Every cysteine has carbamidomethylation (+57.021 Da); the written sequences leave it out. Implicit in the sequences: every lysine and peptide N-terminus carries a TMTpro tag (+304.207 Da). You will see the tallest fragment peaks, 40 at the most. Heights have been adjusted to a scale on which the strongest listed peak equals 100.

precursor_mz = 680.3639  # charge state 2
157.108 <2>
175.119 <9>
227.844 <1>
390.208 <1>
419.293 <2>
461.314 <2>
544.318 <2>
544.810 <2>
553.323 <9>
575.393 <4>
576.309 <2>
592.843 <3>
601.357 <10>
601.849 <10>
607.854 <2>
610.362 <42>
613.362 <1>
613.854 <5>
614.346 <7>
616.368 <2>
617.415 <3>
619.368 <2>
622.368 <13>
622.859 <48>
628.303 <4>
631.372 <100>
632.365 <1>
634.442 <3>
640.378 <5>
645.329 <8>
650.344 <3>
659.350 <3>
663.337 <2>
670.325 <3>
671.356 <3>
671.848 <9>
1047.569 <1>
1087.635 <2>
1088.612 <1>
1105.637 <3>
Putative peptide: RRS(ph)VSSQR (90%) or RRSVS(ph)SQR (10%)
Too few site-determining ions to place the modification firmly.
Modifications: phosphorylation on S3
Theoretical neutral mass: 1358.7105 Da
Precursor error: +2.1 ppm
Backbone bonds with an ion: 5 of 7
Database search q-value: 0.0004
Protein: Bcl-2-associated transcription factor 1 (BCLAF1, Q9NYF8)
Species: Homo sapiens
Precursor neutral mass: 1358.713 Da
Peak assignments, assuming the first: {"631.372": "precursor-H3PO4^2+", "175.119": "y1", "671.848": "precursor-NH3^2+", "645.329": "y6-H3PO4", "617.415": "b2", "671.356": "precursor-H2O^2+", "576.309": "y5", "157.108": "y1-H2O", "461.314": "b1", "544.318": "b7-H3PO4^2+", "1087.635": "b7-H3PO4", "390.208": "y3"}

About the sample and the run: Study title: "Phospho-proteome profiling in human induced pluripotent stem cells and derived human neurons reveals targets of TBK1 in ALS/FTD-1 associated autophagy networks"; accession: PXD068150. organism=Homo sapiens. Experimental condition: method: TMTpro 18-plex, Orbitrap HCD MS2. The peptides result from digestion with trypsin. Fragmentation by HCD.